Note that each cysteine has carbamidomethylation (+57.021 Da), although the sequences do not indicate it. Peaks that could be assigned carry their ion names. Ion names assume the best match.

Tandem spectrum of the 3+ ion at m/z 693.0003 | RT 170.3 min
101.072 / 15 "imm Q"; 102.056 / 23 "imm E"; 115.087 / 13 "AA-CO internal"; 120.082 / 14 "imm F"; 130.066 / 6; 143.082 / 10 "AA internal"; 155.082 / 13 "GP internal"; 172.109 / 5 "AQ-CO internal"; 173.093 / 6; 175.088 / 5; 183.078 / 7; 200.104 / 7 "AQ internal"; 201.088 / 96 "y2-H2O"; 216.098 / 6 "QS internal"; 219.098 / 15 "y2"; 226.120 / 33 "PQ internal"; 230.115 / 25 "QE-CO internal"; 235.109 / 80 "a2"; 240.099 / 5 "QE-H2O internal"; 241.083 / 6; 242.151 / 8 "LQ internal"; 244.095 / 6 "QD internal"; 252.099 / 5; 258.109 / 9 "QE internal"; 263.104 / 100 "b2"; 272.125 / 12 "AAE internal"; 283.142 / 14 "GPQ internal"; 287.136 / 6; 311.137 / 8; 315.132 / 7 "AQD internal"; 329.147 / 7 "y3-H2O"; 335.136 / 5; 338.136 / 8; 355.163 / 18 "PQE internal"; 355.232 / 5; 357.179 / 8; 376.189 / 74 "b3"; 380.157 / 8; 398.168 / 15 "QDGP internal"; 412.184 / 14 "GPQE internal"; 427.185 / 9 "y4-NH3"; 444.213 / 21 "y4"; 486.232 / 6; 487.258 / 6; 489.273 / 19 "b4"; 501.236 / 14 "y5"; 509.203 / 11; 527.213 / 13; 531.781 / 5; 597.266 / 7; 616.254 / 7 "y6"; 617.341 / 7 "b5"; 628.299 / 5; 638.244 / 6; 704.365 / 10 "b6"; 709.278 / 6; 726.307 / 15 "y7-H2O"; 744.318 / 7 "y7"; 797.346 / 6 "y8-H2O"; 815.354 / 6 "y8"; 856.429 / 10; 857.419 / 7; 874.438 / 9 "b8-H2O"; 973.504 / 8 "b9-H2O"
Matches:
1. DFLLQSSTVAAEAQDGPQEA, 99%
Calculated mass: 2075.9647 Da; Precursor error: +6.9 ppm; Explained intensity: 83%; Backbone bonds with an ion: 11 of 19; Organism: Homo sapiens; Order not fixed by the main ion series: D1-F2, S7-E12, P17-Q18, E19-A20

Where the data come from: organism=Homo sapiens. Sample details: material: colorectal tissue, microdissected cells (FFPE); clinical group: adenoma. The data were collected using HCD fragmentation.